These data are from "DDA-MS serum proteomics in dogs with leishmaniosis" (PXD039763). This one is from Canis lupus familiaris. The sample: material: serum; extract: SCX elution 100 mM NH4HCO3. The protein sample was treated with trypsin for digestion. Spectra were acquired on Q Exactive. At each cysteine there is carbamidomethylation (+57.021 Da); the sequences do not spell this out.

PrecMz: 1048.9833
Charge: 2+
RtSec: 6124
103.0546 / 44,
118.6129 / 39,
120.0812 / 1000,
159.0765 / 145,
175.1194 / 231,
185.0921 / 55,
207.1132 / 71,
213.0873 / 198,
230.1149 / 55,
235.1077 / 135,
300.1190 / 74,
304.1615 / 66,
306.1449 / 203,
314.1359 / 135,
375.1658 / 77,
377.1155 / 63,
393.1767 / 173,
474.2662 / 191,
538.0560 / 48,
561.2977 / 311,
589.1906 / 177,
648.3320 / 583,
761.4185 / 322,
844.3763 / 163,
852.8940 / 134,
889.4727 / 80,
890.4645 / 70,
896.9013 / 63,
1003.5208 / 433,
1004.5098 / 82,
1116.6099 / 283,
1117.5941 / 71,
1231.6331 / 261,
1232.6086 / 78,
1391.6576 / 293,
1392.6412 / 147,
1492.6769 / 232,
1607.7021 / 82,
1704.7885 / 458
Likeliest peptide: TGFSPDTCDLNQLSSGIER
Reliability: 0.99
Modifications: only the fixed ones | Theoretical neutral mass: 2095.9480 Da | Precursor error: +1.9 ppm | Share of listed intensity explained: 86% | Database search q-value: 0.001 | Protein: Complement C3 (C3, A0A8C0NYP3) | Protein positions: 1459-1477 | Organism: Canis lupus | Order taken from the database: T1-G2, P5-T7, G16-I17
Peaks accounted for:
ion	m/z
Imm-F	120.08
b2	159.08
y1	175.12
int(SP)	185.09
int(FS-CO)	207.11
int(PD)	213.09
int(FS)	235.11
int(SPD)	300.12
y2	304.16
b3	306.14
int(PDT)	314.14
b4-H2O	375.17
int(DTC)	377.12
b4	393.18
y4	474.27
y5	561.30
int(PDTCD)	589.19
y6	648.33
y7	761.42
y15-NH3(2+)	844.38
y15(2+)	852.89
y8	889.47
y9	1003.52
y10	1116.61
y11	1231.63
y12	1391.66
y15	1704.79